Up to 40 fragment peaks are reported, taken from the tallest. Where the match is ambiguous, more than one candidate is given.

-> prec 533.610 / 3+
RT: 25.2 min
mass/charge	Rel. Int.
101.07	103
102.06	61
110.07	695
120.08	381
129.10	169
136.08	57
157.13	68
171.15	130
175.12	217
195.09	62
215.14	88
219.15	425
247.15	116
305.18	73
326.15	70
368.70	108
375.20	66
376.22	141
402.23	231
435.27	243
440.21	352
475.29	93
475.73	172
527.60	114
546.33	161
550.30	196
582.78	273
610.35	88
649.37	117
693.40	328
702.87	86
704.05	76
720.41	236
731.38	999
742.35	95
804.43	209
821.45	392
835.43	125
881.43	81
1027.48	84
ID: HGGRENLDAVDFLR
Confidence: high, 99%
Alternative assignments: nothing close
Mods: none | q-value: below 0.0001 | From protein: 1,4-alpha-glucan branching enzyme GlgB (glgB, Q729V5) | Residues: 339-352 | Neutral mass: 1597.808 Da
Fragment assignments: immonium E at 102.06 | immonium H at 110.07 | immonium F at 120.08 | y1+ at 175.12 | b2+ at 195.09 | b6++ at 326.15 | y3+ at 435.27 | b8++ at 440.21 | b9++ at 475.73 | p-H2O+++ at 527.60 | y4+ at 550.30 | b11++ at 582.78 | y5+ at 649.37 | y12++ at 702.87 | y6+ at 720.41 | y13++ at 731.38 | y7+ at 835.43
Probably mixed in: FVQFAVATGK/2 at m/z 534.30, with b2+ at 247.15 | y3+ at 305.18 | b3+ at 375.20 | y4+ at 376.22 | y5+ at 475.29 | y6+ at 546.33 | y7+ at 693.40 | y8+ at 821.45

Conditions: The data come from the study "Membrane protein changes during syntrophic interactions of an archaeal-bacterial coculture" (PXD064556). Organisms in this study: Nitratidesulfovibrio vulgaris str. Hildenborough and Methanococcus maripaludis S2. The peptides come from proteins digested with trypsin. The instrument was Orbitrap Exploris 480, and the fragmentation method was HCD.